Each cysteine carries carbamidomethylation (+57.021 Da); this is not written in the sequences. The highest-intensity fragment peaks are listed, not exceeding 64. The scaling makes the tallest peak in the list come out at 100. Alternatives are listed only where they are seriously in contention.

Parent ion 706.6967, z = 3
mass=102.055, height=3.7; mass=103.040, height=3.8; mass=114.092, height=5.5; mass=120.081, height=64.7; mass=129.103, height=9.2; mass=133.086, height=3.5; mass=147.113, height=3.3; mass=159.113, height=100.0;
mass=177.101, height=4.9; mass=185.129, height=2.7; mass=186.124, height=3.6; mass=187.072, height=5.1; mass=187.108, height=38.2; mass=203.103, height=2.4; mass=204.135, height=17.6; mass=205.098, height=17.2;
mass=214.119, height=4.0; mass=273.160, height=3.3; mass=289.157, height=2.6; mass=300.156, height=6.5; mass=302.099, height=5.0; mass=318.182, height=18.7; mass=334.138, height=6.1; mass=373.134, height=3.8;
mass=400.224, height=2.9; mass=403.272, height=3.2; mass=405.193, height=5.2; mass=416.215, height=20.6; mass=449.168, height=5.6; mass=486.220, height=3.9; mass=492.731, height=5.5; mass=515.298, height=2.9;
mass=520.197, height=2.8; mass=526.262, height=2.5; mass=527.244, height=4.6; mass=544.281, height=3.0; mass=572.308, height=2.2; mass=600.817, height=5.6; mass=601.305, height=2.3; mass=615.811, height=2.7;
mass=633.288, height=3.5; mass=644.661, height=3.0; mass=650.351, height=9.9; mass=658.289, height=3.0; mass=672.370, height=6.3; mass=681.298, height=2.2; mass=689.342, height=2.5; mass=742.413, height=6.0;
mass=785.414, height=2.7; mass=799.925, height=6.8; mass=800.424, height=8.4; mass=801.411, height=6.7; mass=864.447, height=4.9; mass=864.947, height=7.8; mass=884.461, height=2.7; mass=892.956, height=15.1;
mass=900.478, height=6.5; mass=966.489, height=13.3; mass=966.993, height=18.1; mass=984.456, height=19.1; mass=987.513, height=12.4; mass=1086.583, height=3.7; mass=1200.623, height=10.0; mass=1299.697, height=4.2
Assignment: SVFGEDALVNVSVEKQPDGK
How sure: 99%
Calculated mass: 2117.0641 Da; Error: +2.0 ppm; Share of listed intensity explained: 81%; Cleavages seen: 15 of 19; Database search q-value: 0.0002; Protein match: Coatomer subunit beta (AXG93_369s1130, A0A176VSJ2); Protein positions: 906-925; Precursor neutral mass: 2117.068 Da
Peaks accounted for: 102.06 is imm E | 120.08 is imm F | 129.10 is y1-H2O | 147.11 is y1 | 159.11 is a2 | 177.10 is int(FG-CO) | 185.13 is int(AL) | 186.12 is y2-H2O | 187.07 is int(GE) | 187.11 is b2 | 204.14 is y2 | 205.10 is int(FG) | 214.12 is int(VN) | 300.16 is int(DAL) | 302.10 is int(GED) | 334.14 is int(FGE) | 373.13 is int(GEDA) | 416.22 is y4 | 449.17 is int(FGED) | 526.26 is y5-H2O | 527.24 is y5-NH3 | 600.82 is y11^2 | 644.66 is y18^3 | 650.35 is y12^2 | 672.37 is y6 | 742.41 is y14^2 | 799.93 is y15^2 | 800.42 is y15^2 M+1 | 801.41 is y7 | 864.45 is y16^2 | 864.95 is y16^2 M+1 | 892.96 is y17^2 | 900.48 is y8 | 966.49 is y18^2 | 966.99 is y18^2 M+1 | 987.51 is y9 | 1086.58 is y10 | 1200.62 is y11 | 1299.70 is y12

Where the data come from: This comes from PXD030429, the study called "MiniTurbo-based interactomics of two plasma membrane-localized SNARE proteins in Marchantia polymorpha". The biological material was derived from Marchantia polymorpha. The enzyme used for digestion was trypsin. Mass spectrometer: Q Exactive. Fragmentation method: HCD.